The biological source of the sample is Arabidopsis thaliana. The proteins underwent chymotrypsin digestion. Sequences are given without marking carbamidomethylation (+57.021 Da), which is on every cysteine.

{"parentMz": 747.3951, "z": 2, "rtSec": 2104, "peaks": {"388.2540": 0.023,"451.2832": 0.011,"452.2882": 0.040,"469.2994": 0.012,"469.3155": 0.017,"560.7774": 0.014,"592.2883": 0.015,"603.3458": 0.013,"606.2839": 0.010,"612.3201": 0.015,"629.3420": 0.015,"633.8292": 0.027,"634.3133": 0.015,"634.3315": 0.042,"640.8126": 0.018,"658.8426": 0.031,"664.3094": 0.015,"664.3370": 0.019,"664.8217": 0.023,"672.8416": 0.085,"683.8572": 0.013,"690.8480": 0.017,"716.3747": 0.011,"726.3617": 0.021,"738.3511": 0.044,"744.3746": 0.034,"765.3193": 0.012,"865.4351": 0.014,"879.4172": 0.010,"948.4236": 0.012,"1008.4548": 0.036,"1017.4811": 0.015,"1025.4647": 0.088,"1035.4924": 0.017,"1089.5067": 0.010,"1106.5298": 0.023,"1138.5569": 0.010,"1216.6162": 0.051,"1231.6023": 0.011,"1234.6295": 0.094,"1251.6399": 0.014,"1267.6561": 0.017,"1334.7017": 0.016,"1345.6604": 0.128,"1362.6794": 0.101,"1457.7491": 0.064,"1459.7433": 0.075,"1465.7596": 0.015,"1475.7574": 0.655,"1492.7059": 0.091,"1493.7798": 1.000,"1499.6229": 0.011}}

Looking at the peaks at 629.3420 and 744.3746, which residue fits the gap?
A difference of 115.0326 is observed; it matches aspartate (D), residue mass 115.0269.

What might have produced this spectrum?
QVKICDFGSAKQL
Posterior probability: 99%

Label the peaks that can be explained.
y3	388.2540
b4-NH3	452.2882
b4	469.3155
y10-H2O^2	560.7774
y6	603.3458
b5-NH3	612.3201
b5	629.3420
y11^2	633.8292
y11^2 iso1	634.3315
b12-H2O^2	672.8416
a6	716.3747
b6-H2O	726.3617
b6	744.3746
y8	865.4351
y9-NH3	1008.4548
b9-H2O	1017.4811
y9	1025.4647
b9	1035.4924
b10-NH3	1089.5067
b10	1106.5298
y10	1138.5569
b11-H2O	1216.6162
b11	1234.6295
b12-NH3	1345.6604
b12	1362.6794
precursor	1493.7798